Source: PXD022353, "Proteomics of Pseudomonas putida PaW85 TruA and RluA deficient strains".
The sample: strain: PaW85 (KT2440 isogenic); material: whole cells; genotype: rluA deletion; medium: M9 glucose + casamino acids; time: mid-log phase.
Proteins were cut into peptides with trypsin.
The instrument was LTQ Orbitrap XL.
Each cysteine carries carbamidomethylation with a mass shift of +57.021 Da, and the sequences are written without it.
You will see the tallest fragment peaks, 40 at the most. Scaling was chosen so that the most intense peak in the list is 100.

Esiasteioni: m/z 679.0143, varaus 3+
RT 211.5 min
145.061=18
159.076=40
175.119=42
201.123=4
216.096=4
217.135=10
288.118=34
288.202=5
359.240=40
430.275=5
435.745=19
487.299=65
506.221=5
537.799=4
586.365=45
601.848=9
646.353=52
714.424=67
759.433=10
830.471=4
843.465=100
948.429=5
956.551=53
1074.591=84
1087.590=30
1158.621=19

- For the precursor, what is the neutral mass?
  The expression (m/z − 1.00728) × 3 evaluates to 2034.021 Da.

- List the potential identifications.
  SAEFAVNSAAMLEQVQALR [high, 99%]

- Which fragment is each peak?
  159.076	b2
175.119	y1
288.118	b3
288.202	y2
359.240	y3
487.299	y4
506.221	b5
586.365	y5
714.424	y6
843.465	y7
956.551	y8
1087.590	y9
1158.621	y10
Another precursor seems to contribute: SGADDYLLKPFALSELAAR, charge 3, m/z 679.69; its peaks: b2 145.061, b3 216.096, y4 430.275, y6 646.353, y7 759.433, y8 830.471, y10 1074.591